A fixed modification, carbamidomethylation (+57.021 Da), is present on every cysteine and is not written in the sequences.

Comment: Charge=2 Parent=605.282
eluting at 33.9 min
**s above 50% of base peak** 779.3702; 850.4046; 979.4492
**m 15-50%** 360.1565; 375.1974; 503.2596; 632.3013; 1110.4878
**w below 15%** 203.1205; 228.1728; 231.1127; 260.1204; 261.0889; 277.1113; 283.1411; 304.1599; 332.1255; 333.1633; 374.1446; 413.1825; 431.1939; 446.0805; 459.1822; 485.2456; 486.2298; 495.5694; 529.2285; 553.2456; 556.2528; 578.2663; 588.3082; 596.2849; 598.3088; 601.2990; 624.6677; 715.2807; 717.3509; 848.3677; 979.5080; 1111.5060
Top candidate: VMEAFEQAER
Confidence in the match: near certain
Chemical formula: C51H80N14O18S
Bonds covered: 8 of 9
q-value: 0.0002
Taxon: Homo sapiens
Order not shown by the fragments: E9-R10
Peak assignments: 203.1205 a2; 231.1127 b2; 261.0889 int(ME); 304.1599 y2; 332.1255 int(MEA); 360.1565 b3; 375.1974 y3; 413.1825 b4-H2O; 431.1939 b4; 485.2456 y4-H2O; 486.2298 y4-NH3; 503.2596 y4; 578.2663 b5; 596.2849 prec-H2O^2+; 632.3013 y5; 779.3702 y6; 850.4046 y7; 979.4492 y8; 1110.4878 y9

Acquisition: The sample under study is from Homo sapiens. The sample: strain: FreeStyle 293-F; material: cells; treatment: biotinylated GCGR antagonist; dose: 1 µM; time: 10 min. Protein digestion was performed with trypsin.